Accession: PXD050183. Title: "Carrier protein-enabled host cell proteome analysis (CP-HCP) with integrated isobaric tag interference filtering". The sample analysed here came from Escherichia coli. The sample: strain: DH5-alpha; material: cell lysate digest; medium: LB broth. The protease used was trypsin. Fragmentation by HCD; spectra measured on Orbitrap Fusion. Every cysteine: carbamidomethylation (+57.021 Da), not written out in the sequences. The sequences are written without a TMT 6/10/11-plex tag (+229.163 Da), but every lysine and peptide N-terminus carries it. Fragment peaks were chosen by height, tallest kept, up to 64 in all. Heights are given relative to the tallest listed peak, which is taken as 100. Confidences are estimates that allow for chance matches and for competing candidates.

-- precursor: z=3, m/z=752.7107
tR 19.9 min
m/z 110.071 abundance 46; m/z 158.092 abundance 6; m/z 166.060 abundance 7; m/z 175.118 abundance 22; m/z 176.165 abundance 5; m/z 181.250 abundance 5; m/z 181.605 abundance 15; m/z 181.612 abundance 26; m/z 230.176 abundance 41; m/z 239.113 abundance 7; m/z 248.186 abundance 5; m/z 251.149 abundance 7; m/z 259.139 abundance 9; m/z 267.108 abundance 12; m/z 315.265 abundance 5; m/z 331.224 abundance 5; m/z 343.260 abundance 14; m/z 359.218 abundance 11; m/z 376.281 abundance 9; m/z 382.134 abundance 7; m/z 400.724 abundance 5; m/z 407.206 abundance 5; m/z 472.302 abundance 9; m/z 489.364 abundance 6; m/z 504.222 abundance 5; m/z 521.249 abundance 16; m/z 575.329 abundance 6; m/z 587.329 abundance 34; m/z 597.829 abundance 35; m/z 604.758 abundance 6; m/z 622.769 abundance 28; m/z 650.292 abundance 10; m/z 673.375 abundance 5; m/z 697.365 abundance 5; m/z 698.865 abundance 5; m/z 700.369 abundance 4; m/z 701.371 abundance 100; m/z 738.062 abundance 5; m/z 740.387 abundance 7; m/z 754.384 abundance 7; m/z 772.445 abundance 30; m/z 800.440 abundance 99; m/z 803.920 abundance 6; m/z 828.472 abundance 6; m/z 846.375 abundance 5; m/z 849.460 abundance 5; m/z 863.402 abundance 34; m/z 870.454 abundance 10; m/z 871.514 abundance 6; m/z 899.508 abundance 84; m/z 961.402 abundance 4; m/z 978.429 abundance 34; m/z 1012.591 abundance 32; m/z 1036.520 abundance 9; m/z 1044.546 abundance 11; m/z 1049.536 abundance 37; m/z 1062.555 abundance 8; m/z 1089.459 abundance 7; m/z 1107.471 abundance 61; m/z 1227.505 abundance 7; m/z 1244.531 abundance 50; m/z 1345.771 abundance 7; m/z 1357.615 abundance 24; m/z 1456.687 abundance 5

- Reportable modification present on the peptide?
  Yes - deamidation on N10.

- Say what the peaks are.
  175.118 (y1), 407.206 (y3), 521.249 (y4), 650.292 (y5), 863.402 (y7), 978.429 (y8), 1107.471 (y9), 1244.531 (y10), 622.769 (y10(2+)), 1357.615 (y11), 1456.687 (y12), 343.260 (b1), 472.302 (b2), 587.329 (b3), 701.371 (b4), 800.440 (b5), 899.508 (b6), 1012.591 (b7), 575.329 (b8(2+)), 697.365 (b10(2+)), 754.384 (b11(2+)), 803.920 (b12(2+)), 158.092 (y1-NH3), 259.139 (y2-NH3), 504.222 (y4-NH3), 846.375 (y7-NH3), 961.402 (y8-NH3), 1089.459 (y9-H2O), 1227.505 (y10-NH3), 315.265 (a1), 673.375 (a4), 772.445 (a5), 871.514 (a6), 239.113 (int. HE-CO), 251.149 (int. IH), 267.108 (int. HE), 382.134 (int. HEN[+0.9840]), 110.071 (immonium H)

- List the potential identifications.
  IEDNVVIHEN[+0.9840]NVENMTR (prob. 0.99)

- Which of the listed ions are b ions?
  b1, b2, b3, b4, b5, b6, b7, b8, b10, b11 and b12.